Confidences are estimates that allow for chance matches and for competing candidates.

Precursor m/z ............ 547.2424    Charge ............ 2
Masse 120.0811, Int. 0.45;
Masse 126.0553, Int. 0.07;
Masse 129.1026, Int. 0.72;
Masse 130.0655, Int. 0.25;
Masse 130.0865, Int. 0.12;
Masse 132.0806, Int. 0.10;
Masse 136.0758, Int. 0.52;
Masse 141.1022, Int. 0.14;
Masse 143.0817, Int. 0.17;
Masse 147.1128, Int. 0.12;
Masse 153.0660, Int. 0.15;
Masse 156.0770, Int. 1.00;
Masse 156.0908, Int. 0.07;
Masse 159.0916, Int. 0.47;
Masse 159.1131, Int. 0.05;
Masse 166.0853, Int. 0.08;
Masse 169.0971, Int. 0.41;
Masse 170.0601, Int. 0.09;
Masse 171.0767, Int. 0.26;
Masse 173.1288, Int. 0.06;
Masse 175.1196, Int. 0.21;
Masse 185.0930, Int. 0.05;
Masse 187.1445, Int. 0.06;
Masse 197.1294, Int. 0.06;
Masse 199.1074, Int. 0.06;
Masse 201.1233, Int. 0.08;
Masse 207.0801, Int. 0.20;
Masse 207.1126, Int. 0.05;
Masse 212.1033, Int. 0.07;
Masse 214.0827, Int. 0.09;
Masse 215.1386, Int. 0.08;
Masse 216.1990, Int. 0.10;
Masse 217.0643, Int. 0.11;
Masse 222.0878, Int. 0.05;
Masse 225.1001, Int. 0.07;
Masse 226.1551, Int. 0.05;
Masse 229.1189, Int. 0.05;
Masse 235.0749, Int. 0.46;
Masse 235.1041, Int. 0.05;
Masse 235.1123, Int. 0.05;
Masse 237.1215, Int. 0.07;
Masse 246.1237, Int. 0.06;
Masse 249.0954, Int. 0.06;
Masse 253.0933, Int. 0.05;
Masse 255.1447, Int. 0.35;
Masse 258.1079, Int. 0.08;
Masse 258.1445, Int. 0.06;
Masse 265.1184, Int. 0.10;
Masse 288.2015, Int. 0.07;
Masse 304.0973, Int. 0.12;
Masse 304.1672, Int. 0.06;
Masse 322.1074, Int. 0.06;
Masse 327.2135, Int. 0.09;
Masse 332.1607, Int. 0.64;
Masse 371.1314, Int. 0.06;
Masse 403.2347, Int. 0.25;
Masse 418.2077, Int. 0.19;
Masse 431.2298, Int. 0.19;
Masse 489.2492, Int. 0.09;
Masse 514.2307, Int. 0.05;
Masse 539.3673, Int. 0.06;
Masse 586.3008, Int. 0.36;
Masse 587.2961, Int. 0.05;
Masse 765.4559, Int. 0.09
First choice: M[Oxidation]SSWPAYVH (99%)
Mods: oxidation on M1
Calculated monoisotopic mass: 1092.4699 Da
Matched intensity: 48%
Backbone bonds with an ion: 7 of 8
Residues the ladder does not order: M1-S2
Fragment assignments:
imm Y	136.08
y1	156.08
imm W	159.09
b2-64	171.08
a2	207.08
b2-18	217.06
b2	235.07
y2	255.14
b3-64	258.11
b3-18	304.10
b3	322.11
PAY internal	332.16
y3	418.21
PAYV internal	431.23
y4	489.25
y5	586.30

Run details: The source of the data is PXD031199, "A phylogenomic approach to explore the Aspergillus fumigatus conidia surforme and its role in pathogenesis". The sample: material: conidial surface peptides (trypsin shaving); medium: potato dextrose agar. The enzyme used for digestion was trypsin. Instrument | Q Exactive HF.